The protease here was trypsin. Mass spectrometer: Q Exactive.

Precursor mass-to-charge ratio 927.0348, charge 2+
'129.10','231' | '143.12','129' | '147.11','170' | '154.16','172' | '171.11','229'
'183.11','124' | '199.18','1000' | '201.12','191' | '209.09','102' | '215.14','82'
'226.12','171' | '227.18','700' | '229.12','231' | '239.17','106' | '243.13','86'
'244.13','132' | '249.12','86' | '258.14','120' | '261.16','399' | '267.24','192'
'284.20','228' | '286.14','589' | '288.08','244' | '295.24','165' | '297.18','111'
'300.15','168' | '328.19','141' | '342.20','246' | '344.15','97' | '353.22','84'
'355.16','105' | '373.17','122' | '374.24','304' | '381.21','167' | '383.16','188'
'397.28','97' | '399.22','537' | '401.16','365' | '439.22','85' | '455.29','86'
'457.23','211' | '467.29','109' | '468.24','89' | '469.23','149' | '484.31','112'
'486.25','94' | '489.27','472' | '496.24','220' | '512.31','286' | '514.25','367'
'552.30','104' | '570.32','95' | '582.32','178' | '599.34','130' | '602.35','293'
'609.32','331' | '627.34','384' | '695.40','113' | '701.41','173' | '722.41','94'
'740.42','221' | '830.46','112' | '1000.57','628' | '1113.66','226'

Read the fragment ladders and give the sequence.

A neutral mass of 1852.055 Da follows from the precursor at m/z 927.0348 with charge 2+.

y ions: C-terminus first, starting mass water plus a proton (19.018):
y1 147.11: +128.09 = K
y2 261.16: +114.05 = N
y3 374.24: +113.08 = L/I
y4 489.27: +115.03 = D
y5 602.35: +113.08 = L/I
y6 701.41: +99.06 = V
y7 830.46: +129.05 = E
y9 1000.57: +170.11 = a gap that fits A + V, or G + L/I (order open)
y10 1113.66: +113.09 = L/I
What is left from the last y ion to MH+: 739.40 = residues left unassigned

b-ion ladder, read starting at the N-terminus, from a single proton (1.007):
b2 227.18: +226.17 = perhaps L/I + L/I
b4 455.29: +228.11 = a gap that fits D + L/I, or E + V, or M + P (order open)
b5 570.32: +115.03 = D
b6 627.34: +57.02 = G
b7 740.42: +113.08 = L/I

Combined: <226.17><228.11>DGLL<170.11>EVLDLNK. These steps give only the mass of each gap. Any L could be I.

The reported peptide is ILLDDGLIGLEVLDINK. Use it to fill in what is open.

- IL: calculated 226.168, observed 226.17
- LD: calculated 228.111, observed 228.11
- GL: calculated 170.106, observed 170.11
Its calculated mass is 1852.056 Da, and the precursor gives 1852.055.

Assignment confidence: 0.99
Peak annotations:
129.10,y1-18
143.12,internal GL-28
147.11,y1
171.11,internal GL
199.18,a2
201.12,internal LD-28
215.14,internal LE-28
227.18,b2
229.12,internal LD
243.13,internal LE
244.13,y2-17
261.16,y2
284.20,internal GLI
286.14,internal DGL
288.08,internal DDG
300.15,internal GLE
328.19,internal VLD
342.20,internal LLD
344.15,internal LDD
374.24,y3
397.28,internal LIGL
399.22,internal DGLI
401.16,internal LDDG
455.29,b4
457.23,internal LLDD
489.27,y4
552.30,b5-18
570.32,b5
599.34,a6
602.35,y5
609.32,b6-18
627.34,b6
701.41,y6
722.41,b7-18
740.42,b7
830.46,y7
1000.57,y9
1113.66,y10